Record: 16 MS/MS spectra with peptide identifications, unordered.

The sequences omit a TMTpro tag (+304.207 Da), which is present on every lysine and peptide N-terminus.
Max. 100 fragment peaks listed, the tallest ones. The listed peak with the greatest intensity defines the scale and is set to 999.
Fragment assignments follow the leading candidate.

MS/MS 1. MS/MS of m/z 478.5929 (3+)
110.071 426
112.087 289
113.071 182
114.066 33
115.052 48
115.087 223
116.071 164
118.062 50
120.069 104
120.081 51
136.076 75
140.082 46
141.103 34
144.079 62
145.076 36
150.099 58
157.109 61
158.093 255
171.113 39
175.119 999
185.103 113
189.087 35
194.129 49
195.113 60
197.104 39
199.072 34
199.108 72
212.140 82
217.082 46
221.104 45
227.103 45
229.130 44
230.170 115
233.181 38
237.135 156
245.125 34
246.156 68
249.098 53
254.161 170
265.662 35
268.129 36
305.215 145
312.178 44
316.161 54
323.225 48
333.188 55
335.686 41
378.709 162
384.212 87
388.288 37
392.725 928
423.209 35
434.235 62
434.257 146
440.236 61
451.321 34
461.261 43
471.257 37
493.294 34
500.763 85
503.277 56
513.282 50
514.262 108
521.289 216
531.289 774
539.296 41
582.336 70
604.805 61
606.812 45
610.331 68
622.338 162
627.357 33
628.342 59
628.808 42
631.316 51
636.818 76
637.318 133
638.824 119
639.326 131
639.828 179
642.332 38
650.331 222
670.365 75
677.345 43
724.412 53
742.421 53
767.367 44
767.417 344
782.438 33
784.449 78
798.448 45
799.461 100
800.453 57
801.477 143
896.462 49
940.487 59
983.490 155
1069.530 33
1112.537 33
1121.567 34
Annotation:
175.119	y1
246.156	y2
333.188	y3
434.235	y4
531.289	y5
784.449	y7
392.725	y7++
434.257	b1
521.289	b2
650.331	b3
157.109	y1-H2O
158.093	y1-NH3
229.130	y2-NH3
316.161	y3-NH3
513.282	y5-H2O
514.262	y5-NH3
670.365	y6-NH3
335.686	y6-NH3++
767.417	y7-NH3
384.212	y7-NH3++
896.462	y8-NH3
983.490	y9-NH3
503.277	b2-H2O
493.294	a2
622.338	a3
171.113	internal PT-CO
189.087	internal TS
199.072	internal SE-H2O
199.108	internal PT
217.082	internal SE
227.103	internal EP
254.161	internal PR
539.296	internal PRPTS
610.331	internal PRPTSA
112.087	imm. R-NH3
305.215	tag ion
Assignment: ESEPRPTSAR [99%]
Monoisotopic mass: 1432.7595 Da

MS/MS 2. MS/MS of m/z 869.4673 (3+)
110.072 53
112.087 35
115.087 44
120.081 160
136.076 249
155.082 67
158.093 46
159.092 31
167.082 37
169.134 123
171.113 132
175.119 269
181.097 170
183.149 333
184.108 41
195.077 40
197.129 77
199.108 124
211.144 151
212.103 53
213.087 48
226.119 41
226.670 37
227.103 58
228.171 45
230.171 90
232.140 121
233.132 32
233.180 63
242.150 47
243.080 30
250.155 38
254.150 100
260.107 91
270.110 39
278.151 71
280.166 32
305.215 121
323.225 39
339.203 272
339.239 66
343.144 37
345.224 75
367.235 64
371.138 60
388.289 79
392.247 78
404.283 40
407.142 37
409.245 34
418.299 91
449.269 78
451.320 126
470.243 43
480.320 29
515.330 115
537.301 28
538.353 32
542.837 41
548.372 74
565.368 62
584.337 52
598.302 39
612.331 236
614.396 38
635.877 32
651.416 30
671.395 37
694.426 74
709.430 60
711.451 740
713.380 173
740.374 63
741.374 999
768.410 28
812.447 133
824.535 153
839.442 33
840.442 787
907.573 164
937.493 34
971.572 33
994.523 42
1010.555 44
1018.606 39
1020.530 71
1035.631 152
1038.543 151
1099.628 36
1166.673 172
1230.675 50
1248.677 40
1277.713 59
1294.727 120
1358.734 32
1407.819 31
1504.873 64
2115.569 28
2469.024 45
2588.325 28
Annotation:
175.119	y1
232.140	y2
345.224	y3
515.330	y5
614.396	y6
711.451	y7
824.535	y8
971.572	y9
1099.628	y10
1230.675	y11
1358.734	y12
392.247	b1
449.269	b2
612.331	b3
741.374	b4
840.442	b5
937.493	b6
1038.543	b7
1248.677	b9
158.093	y1-NH3
694.426	y7-NH3
907.573	y9-CH4SO
1035.631	y10-CH4SO
1166.673	y11-CH4SO
1294.727	y12-CH4SO
1407.819	y13-CH4SO
1504.873	y14-CH4SO
1020.530	b7-H2O
584.337	a3
713.380	a4
812.447	a5
1010.555	a7
169.134	internal VP-CO
171.113	internal GL
181.097	internal PT-H2O
183.149	internal PI-CO
197.129	internal VP
199.108	internal PT
211.144	internal PI
242.150	internal IQ
254.150	internal PVG
260.107	internal QM
339.203	internal PIQ
367.235	internal IPVG
407.142	internal MQM(+15.99)
409.245	internal PTPI
470.243	internal PIQM
480.320	internal PVGLL
537.301	internal PTPIQ
598.302	internal PIQMQ
112.087	imm. R-NH3
136.076	imm. Y
305.215	tag ion
Assignment: SGYEVPTPIQMQM(+15.99)IPVGLLGR [99%]
Monoisotopic mass: 2605.3933 Da

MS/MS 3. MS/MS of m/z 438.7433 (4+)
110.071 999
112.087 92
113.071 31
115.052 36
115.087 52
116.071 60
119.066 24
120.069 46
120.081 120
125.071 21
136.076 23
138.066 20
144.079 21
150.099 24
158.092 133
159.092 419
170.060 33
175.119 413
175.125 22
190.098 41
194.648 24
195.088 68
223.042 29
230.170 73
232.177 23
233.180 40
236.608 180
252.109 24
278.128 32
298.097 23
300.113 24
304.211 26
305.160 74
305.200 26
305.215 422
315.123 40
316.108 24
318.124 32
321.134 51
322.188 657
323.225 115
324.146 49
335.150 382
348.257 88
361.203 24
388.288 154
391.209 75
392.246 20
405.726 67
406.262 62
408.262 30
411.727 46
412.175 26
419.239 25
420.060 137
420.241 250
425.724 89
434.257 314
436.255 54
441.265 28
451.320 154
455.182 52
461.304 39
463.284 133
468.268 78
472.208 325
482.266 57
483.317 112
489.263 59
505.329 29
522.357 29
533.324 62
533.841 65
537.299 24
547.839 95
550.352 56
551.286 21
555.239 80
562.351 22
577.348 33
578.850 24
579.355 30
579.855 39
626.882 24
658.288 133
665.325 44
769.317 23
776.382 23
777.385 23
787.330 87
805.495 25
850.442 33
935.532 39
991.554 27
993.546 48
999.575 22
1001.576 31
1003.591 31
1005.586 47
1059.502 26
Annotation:
175.119	y1
278.128	y2
335.150	y3
472.208	y4
236.608	y4++
658.288	y5
787.330	y6
434.257	b1
533.324	b2
483.317	b3++
547.839	b4++
158.092	y1-NH3
318.124	y3-NH3
455.182	y4-NH3
321.134	y5-NH3++
769.317	y6-H2O
406.262	a1
505.329	a2
195.088	internal HG
298.097	internal HGC
324.146	internal WH
562.351	internal KE
110.071	imm. H
112.087	imm. R-NH3
159.092	imm. W
305.215	tag ion
Assignment: EVKEWHGCR [99%]
Monoisotopic mass: 1750.9434 Da

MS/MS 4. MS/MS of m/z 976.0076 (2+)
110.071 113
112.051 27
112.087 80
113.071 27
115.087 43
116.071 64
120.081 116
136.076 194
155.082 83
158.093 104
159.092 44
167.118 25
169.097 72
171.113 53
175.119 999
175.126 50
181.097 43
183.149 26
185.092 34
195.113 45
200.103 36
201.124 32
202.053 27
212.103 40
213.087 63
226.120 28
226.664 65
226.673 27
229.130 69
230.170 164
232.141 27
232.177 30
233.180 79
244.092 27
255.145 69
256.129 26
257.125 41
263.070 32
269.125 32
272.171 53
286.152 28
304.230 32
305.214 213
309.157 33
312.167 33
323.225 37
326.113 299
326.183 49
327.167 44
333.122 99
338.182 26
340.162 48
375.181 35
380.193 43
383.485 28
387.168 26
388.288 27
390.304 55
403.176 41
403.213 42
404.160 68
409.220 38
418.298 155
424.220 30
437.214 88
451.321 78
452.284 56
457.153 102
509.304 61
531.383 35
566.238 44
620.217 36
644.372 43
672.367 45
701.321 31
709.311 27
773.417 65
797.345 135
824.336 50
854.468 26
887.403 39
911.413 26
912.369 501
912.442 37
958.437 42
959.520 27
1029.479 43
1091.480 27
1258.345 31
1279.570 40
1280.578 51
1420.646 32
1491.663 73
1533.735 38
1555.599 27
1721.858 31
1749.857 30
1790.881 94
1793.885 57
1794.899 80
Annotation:
175.119	y1
272.171	y2
403.213	y3
1091.480	y9
1420.646	y12
1533.735	y13
418.298	b1
531.383	b2
158.093	y1-NH3
255.145	y2-NH3
958.437	y8-H2O
390.304	a1
112.087	imm. R-NH3
305.214	tag ion
Assignment: LLSELDQQSTEMPR [90%]
Monoisotopic mass: 1950.0053 Da

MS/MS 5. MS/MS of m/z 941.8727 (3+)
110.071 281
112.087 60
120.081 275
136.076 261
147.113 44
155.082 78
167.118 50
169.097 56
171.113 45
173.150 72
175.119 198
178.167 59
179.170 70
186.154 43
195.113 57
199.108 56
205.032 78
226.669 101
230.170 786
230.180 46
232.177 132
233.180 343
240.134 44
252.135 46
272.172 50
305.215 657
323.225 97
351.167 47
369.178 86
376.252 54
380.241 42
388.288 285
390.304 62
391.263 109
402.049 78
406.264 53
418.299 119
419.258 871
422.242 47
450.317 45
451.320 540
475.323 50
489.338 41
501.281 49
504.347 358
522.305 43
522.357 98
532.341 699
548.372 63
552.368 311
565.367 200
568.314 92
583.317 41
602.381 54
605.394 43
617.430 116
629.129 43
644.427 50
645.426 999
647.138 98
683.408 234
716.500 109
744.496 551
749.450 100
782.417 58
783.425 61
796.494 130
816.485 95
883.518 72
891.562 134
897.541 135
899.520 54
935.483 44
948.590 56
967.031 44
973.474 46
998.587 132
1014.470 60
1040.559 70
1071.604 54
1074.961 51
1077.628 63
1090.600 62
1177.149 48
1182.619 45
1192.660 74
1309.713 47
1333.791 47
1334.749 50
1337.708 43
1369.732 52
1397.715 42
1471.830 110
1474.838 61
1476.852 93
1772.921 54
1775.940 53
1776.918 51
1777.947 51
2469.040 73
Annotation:
451.320	y1
552.368	y2
683.408	y3
796.494	y4
897.541	y5
998.587	y6
816.485	y10++
967.031	y13++
1040.559	y14++
419.258	b1
532.341	b2
645.426	b3
744.496	b4
891.562	b5
948.590	b6
1077.628	b7
1192.660	b8
391.263	a1
504.347	a2
617.430	a3
716.500	a4
120.081	imm. F
305.215	tag ion
Assignment: NILVFGEDGSGKTTLMTK [99%]
Monoisotopic mass: 2822.6034 Da

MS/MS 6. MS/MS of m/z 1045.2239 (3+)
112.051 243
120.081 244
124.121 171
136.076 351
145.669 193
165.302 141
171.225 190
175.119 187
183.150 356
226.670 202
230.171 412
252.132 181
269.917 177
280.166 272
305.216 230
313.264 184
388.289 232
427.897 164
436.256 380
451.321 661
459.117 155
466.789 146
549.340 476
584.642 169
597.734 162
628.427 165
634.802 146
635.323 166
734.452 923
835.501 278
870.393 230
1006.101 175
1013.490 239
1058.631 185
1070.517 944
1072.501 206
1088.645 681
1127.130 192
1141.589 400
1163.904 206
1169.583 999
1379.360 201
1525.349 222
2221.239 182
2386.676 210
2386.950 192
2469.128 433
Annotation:
451.321	y1
734.452	y3
835.501	y4
1088.645	y7
436.256	b1
549.340	b2
1013.490	b6
1070.517	b7
1169.583	b8
1141.589	a8
120.081	imm. F
136.076	imm. Y
305.216	tag ion
Assignment: MLYDDAGVPISAM(+15.99)FITPGVTPWK [90%]
Monoisotopic mass: 3132.6525 Da

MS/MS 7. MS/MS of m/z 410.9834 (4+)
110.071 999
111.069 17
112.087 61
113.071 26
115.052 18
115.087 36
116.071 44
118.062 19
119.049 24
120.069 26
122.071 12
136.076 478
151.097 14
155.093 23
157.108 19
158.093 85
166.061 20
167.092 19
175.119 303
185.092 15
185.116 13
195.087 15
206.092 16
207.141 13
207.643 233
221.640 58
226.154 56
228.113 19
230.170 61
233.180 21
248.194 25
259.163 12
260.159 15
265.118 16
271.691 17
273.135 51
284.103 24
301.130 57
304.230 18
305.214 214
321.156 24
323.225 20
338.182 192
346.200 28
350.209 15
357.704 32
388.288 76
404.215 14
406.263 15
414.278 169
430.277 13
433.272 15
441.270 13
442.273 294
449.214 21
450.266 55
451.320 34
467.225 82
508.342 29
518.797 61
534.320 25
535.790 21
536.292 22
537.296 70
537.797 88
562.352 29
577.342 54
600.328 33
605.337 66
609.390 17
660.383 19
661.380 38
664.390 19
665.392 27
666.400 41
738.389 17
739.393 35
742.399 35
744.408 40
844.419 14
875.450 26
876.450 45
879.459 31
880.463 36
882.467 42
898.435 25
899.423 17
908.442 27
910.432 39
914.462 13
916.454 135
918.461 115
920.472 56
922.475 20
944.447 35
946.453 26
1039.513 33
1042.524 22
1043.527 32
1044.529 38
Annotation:
175.119	y1
338.182	y2
467.225	y3
450.266	y4++
518.797	y5++
346.200	y5+++
600.328	y6++
442.273	b1
221.640	b1++
605.337	b2
742.399	b3
157.108	y1-H2O
158.093	y1-NH3
321.156	y2-NH3
449.214	y3-H2O
414.278	a1
577.342	a2
273.135	internal YH-CO
301.130	internal YH
562.352	internal KE
110.071	imm. H
112.087	imm. R-NH3
136.076	imm. Y
305.214	tag ion
Assignment: HYHKEYR [99%]
Monoisotopic mass: 1639.9080 Da

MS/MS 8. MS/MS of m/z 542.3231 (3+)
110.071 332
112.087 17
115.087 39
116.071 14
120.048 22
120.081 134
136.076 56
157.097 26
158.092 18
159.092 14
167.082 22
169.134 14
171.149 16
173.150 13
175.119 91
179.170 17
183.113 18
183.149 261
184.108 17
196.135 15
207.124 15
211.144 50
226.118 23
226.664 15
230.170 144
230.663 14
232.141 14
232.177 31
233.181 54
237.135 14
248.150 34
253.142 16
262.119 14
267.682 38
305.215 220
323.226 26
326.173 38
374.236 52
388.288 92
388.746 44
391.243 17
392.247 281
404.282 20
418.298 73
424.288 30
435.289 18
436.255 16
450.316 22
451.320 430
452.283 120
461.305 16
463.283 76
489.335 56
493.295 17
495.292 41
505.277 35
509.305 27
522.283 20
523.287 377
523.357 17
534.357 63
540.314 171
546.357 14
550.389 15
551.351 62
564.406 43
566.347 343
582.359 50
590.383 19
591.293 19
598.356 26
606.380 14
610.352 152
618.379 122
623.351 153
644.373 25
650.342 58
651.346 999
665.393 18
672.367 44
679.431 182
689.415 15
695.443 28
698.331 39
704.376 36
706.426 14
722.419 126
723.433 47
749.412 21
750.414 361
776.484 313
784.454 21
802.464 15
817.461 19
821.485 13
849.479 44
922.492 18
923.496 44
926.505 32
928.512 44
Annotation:
451.320	y1
566.347	y2
679.431	y3
776.484	y4
388.746	y4++
392.247	b1
523.287	b2
651.346	b3
750.414	b4
849.479	b5
505.277	b2-H2O
495.292	a2
623.351	a3
722.419	a4
821.485	a5
183.149	internal PL-CO
211.144	internal PL
326.173	internal PLD
305.215	tag ion
Assignment: SMQVVPLDK [99%]
Monoisotopic mass: 1623.9515 Da

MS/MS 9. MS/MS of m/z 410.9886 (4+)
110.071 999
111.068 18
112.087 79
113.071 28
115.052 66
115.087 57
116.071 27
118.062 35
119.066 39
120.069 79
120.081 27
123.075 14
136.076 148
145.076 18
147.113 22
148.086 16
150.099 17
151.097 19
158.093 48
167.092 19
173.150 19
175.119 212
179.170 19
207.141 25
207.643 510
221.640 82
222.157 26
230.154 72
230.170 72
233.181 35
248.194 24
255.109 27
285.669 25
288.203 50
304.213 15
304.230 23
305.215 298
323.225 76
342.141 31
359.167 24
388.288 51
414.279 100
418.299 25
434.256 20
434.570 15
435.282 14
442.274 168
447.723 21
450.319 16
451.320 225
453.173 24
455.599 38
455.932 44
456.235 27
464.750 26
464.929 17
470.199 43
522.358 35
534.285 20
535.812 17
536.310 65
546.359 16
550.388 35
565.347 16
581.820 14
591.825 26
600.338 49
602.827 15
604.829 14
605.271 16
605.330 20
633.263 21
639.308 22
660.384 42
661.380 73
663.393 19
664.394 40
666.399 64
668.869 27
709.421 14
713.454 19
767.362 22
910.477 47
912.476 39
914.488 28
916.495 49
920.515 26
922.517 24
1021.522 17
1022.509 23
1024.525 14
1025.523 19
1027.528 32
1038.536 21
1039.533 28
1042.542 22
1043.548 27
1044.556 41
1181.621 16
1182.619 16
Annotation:
451.320	y1
550.388	y2
713.454	y3
435.282	y4++
536.310	y6++
600.338	y7++
442.274	b1
221.640	b1++
285.669	b2++
464.750	b5++
591.825	y7-NH3++
910.477	b5-H2O
456.235	b5-NH3++
414.279	a1
359.167	internal SDR
110.071	imm. H
112.087	imm. R-NH3
136.076	imm. Y
305.215	tag ion
Assignment: HQSDRYVK [99%]
Monoisotopic mass: 1639.9291 Da

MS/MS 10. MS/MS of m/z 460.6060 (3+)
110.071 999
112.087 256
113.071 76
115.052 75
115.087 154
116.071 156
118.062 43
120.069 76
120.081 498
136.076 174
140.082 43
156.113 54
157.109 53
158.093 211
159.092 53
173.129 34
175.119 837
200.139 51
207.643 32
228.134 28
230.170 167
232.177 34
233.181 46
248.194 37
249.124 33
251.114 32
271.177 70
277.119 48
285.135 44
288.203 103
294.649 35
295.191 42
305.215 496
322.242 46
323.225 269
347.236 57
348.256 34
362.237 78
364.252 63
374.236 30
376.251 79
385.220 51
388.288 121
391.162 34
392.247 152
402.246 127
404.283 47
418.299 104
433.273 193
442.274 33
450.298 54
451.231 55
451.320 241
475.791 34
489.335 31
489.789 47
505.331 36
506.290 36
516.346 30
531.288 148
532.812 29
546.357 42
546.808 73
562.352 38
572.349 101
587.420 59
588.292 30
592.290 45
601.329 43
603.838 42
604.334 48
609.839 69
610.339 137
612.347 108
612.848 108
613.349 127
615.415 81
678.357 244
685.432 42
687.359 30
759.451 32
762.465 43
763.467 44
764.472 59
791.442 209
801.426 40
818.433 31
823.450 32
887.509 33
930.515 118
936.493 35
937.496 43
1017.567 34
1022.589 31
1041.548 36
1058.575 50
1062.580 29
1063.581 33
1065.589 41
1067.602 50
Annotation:
175.119	y1
288.203	y2
402.246	y3
531.288	y4
678.357	y5
791.442	y6
433.273	b1
295.191	b2++
489.789	b5++
546.808	b6++
157.109	y1-H2O
158.093	y1-NH3
271.177	y2-NH3
385.220	y3-NH3
930.515	y7-NH3
572.349	b2-NH3
685.432	b3-NH3
391.162	internal FEN
112.087	imm. R-NH3
120.081	imm. F
305.215	tag ion
Assignment: QRLFENLR [99%]
Monoisotopic mass: 1378.8006 Da

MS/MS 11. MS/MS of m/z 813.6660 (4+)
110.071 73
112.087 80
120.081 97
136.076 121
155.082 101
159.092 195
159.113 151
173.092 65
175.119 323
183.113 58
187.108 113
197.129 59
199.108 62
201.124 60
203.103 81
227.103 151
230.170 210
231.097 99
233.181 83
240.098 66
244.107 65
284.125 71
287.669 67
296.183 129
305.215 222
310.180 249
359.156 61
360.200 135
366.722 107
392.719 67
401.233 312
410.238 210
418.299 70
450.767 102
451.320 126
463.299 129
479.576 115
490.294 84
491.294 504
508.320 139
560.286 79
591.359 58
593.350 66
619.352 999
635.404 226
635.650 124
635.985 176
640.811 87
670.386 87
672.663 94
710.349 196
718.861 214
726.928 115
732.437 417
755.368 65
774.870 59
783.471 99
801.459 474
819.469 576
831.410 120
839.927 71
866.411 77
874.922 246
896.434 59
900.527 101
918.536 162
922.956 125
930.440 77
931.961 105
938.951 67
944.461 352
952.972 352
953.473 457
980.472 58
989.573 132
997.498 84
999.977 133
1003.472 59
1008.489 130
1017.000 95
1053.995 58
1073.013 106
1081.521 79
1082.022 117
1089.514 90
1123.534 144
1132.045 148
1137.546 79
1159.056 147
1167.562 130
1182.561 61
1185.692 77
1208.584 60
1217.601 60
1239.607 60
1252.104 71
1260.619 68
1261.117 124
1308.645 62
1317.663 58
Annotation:
175.119	y1
360.200	y3
997.498	y9
718.861	y13++
479.576	y13+++
839.927	y15++
560.286	y15+++
952.972	y17++
635.650	y17+++
1017.000	y18++
1081.521	y19++
1132.045	y20++
1167.562	y21++
1260.619	y23++
491.294	b1
619.352	b2
732.437	b3
819.469	b4
918.536	b5
989.573	b6
980.472	y9-NH3
710.349	y13-NH3++
774.870	y14-NH3++
831.410	y15-NH3++
944.461	y17-NH3++
1008.489	y18-NH3++
1073.013	y19-NH3++
1123.534	y20-NH3++
1159.056	y21-NH3++
1208.584	y22-NH3++
1252.104	y23-NH3++
1308.645	y24-NH3++
801.459	b4-H2O
900.527	b5-H2O
463.299	a1
591.359	a2
155.082	internal GP
159.113	internal SV-CO
173.092	internal AT
183.113	internal LS-H2O
187.108	internal SV
199.108	internal PE-CO
201.124	internal LS
203.103	internal TE-CO
227.103	internal PE
231.097	internal TE
284.125	internal EGP
359.156	internal TEQ
112.087	imm. R-NH3
120.081	imm. F
136.076	imm. Y
159.092	imm. W
305.215	tag ion
635.985	y17+++ M+1
953.473	y17++ M+1
1082.022	y19++ M+1
1261.117	y23++ M+1
Assignment: WQLSVATEQPELEGPREGYGGFRGQR [99%]
Monoisotopic mass: 3250.6444 Da

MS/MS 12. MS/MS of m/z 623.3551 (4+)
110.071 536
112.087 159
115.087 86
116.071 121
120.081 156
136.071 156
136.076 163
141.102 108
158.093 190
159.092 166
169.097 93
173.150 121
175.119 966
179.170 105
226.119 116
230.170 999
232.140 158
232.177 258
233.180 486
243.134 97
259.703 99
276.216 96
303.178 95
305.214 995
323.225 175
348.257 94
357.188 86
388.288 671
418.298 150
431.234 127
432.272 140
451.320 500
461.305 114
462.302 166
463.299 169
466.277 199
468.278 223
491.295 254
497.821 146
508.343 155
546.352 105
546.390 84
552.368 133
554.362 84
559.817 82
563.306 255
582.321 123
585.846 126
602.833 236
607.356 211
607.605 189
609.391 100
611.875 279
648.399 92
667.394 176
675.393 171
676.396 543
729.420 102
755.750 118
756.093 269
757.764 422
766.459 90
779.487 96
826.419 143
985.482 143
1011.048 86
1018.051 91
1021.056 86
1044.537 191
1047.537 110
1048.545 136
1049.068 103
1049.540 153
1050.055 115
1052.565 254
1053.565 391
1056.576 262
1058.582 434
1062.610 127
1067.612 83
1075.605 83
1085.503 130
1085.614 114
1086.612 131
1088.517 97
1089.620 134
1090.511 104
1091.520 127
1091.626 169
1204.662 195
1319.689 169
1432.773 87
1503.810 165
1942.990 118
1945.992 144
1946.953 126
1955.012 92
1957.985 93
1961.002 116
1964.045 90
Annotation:
175.119	y1
303.178	y2
431.234	y3
432.272	y4++
491.295	b1
462.302	b2++
497.821	b3++
554.362	b4++
611.875	b5++
676.396	b6++
158.093	y1-NH3
1204.662	y7-CH4SO
1319.689	y8-CH4SO
1432.773	y9-CH4SO
1503.810	y10-CH4SO
667.394	b6-H2O++
1085.614	b10-H2O++
463.299	a1
607.356	precursor-CH4SO++++
112.087	imm. R-NH3
159.092	imm. W
305.214	tag ion
607.605	precursor-CH4SO++++ M+1
Assignment: WKALDEM(+15.99)EKQQR [99%]
Monoisotopic mass: 2489.3882 Da

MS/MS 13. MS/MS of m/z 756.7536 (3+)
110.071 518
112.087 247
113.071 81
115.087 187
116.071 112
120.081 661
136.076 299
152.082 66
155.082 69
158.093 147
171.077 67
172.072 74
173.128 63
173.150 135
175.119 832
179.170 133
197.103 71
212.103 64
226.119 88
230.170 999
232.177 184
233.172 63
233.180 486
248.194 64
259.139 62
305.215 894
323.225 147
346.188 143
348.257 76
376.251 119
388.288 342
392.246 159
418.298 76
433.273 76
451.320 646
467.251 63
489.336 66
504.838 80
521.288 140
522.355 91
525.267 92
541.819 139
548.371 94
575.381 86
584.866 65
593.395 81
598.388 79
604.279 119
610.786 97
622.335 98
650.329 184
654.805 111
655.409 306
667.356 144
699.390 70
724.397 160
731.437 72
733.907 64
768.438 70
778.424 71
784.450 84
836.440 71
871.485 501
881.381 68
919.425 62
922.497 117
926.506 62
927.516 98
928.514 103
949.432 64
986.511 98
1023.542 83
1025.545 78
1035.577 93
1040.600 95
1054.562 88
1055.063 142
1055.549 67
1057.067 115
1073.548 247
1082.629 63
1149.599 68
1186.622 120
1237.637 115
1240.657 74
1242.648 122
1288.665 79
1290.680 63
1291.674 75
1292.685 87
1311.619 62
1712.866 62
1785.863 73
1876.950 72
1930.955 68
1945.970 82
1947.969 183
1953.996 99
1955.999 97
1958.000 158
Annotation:
451.320	y1
598.388	y2
655.409	y3
784.450	y4
871.485	y5
986.511	y6
1073.548	y7
1186.622	y8
392.246	b1
521.288	b2
650.329	b3
1082.629	b4
541.819	b4++
699.390	b7++
733.907	b8-H2O++
622.335	a3
120.081	imm. F
305.215	tag ion
Assignment: SEEKISDSEGFK [99%]
Monoisotopic mass: 2267.2467 Da

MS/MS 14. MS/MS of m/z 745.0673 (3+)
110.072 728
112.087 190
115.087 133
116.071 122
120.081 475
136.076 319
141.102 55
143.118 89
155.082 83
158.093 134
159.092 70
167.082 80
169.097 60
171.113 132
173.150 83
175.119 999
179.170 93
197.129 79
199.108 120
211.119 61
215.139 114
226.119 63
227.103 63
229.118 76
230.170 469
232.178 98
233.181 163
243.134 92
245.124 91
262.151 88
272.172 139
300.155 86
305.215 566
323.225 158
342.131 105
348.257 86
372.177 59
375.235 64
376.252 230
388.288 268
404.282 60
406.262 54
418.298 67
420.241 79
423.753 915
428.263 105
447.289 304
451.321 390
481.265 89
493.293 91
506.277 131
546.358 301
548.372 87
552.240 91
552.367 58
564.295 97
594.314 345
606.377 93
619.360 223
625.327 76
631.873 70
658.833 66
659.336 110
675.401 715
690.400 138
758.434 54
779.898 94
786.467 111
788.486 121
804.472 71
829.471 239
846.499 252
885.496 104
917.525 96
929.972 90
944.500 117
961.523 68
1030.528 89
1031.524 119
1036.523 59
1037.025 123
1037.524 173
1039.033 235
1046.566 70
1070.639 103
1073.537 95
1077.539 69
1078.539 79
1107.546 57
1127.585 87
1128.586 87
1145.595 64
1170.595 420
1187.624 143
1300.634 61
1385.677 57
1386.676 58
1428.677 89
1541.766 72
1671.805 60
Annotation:
175.119	y1
262.151	y2
375.235	y3
506.277	y4
619.360	y5
846.499	y7
423.753	y7++
961.523	y8
481.265	y8++
1187.624	y10
594.314	y10++
658.833	y11++
779.898	y13++
376.252	b1
447.289	b2
546.358	b3
675.401	b4
788.486	b5
917.525	b6
1046.566	b7
158.093	y1-NH3
245.124	y2-NH3
758.434	y6-NH3
829.471	y7-NH3
944.500	y8-NH3
1073.537	y9-NH3
1170.595	y10-NH3
1428.677	y12-NH3
1541.766	y13-NH3
348.257	a1
143.118	internal AV-CO
171.113	internal AV
199.108	internal EP-CO
215.139	internal EL-CO
227.103	internal EP
229.118	internal VE
243.134	internal EL
300.155	internal AVE
342.131	internal PED
372.177	internal ELE
112.087	imm. R-NH3
305.215	tag ion
Assignment: AAVELEEPEDARIMLSR [99%]
Monoisotopic mass: 2232.1745 Da

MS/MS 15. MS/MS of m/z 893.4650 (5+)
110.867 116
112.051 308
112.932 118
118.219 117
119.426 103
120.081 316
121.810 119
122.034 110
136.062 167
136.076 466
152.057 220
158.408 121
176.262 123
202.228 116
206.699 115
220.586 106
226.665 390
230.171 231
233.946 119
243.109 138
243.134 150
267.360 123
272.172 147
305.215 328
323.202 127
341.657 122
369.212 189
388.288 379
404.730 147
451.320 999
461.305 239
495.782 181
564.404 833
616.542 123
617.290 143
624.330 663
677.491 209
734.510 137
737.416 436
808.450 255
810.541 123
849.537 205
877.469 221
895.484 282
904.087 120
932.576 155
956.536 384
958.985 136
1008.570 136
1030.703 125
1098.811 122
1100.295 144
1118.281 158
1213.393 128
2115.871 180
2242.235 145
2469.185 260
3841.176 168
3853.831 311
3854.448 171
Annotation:
451.320	y1
564.404	y2
677.491	y3
734.510	y4
624.330	b3
737.416	b4
808.450	b5
895.484	b6
1008.570	b7
956.536	b12++
877.469	b6-H2O
243.109	internal NQ
243.134	internal LE
120.081	imm. F
136.076	imm. Y
305.215	tag ion
Assignment: GDFLASLENDIKPAFGTNQEDYASYIM(+15.99)NGIIK [90%]
Monoisotopic mass: 4462.3188 Da

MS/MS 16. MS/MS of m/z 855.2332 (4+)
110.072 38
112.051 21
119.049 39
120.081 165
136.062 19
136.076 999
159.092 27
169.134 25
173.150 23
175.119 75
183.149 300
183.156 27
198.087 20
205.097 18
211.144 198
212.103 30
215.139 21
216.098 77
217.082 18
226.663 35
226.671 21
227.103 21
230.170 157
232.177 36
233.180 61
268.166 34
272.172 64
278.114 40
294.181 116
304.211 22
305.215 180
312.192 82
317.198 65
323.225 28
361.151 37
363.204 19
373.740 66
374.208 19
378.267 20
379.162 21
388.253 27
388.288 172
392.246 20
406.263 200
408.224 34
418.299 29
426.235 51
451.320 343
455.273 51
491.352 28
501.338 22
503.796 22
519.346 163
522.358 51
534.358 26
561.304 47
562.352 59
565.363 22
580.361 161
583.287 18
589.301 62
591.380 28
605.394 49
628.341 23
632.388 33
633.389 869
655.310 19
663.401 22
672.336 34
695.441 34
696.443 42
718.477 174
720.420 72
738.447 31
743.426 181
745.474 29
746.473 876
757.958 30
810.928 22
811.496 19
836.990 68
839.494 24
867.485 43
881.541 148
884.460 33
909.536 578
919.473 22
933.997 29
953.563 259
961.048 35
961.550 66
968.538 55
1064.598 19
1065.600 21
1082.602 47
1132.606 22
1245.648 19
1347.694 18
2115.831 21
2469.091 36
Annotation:
451.320	y1
580.361	y2
743.426	y3
953.563	y5
1082.602	y6
757.958	y7++
836.990	y9++
961.048	y11++
406.263	b1
519.346	b2
633.389	b3
746.473	b4
909.536	b5
562.352	y2-H2O
1064.598	y6-H2O
501.338	b2-H2O
378.267	a1
491.352	a2
605.394	a3
718.477	a4
881.541	a5
183.149	internal PL-CO
198.087	internal TN-H2O
205.097	internal FG
211.144	internal PL
215.139	internal LT
216.098	internal TN
227.103	internal EP
278.114	internal NY
294.181	internal PLT-H2O
312.192	internal PLT
361.151	internal TNY-H2O
374.208	internal LYP
379.162	internal TNY
426.235	internal PLTN
534.358	internal TK
589.301	internal PLTNY
591.380	internal GTK
663.401	internal TKE
720.420	internal GTKE
738.447	internal FGTK
120.081	imm. F
136.076	imm. Y
305.215	tag ion
961.550	y11++ M+1
1065.600	y6-H2O M+1
Assignment: TINLYPLTNYTFGTKEPLYEK [99%]
Monoisotopic mass: 3416.9053 Da

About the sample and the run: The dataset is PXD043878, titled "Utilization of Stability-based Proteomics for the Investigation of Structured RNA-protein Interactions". The sample derives from Homo sapiens. Sample details: strain: LNCaP; material: nuclear lysate. The digestion used trypsin. Peptides were fragmented with HCD and the spectra were recorded on Orbitrap Exploris 480.